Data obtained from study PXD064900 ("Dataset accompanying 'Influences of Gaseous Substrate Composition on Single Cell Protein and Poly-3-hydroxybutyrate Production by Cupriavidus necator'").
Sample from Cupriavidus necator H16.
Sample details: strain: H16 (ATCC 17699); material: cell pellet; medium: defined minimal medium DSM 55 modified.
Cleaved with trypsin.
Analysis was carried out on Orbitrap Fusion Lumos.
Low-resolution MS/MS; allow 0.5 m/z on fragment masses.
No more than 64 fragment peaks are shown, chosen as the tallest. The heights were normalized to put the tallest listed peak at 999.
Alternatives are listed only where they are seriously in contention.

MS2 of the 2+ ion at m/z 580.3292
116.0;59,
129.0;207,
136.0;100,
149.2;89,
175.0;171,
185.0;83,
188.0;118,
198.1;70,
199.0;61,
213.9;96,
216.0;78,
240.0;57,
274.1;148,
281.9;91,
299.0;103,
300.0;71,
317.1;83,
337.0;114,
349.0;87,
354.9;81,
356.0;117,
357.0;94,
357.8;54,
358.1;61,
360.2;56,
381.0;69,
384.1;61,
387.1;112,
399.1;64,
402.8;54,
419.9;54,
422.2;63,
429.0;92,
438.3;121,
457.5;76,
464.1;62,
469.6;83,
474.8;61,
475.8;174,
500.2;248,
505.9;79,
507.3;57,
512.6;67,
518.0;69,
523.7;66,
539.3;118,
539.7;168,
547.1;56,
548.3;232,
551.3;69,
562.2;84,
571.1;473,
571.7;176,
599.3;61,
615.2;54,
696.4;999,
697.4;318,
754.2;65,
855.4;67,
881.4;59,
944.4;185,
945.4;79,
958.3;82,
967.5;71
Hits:
- QSTM(+15.99)PVLLVR | 0.99
Chemical formula: C50H90N14O15S
Mass error: +0.7 ppm
Matched intensity: 46%
Bonds covered: 8 of 9
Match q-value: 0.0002
Neutral mass: 1158.644 Da
Order not shown by the fragments: Q1-S2
Matched peaks: 175.0 is y1; 274.1 is y2; 387.1 is y3; 500.2 is y4; 599.3 is y5; 696.4 is y6; 422.2 is y7^2; 944.4 is y8; 216.0 is b2; 317.1 is b3; 464.1 is b4; 198.1 is b2-H2O; 299.0 is b3-H2O; 967.5 is b9-H2O; 188.0 is a2; 571.1 is precursor-H2O^2; 697.4 is y6+i; 945.4 is y8+i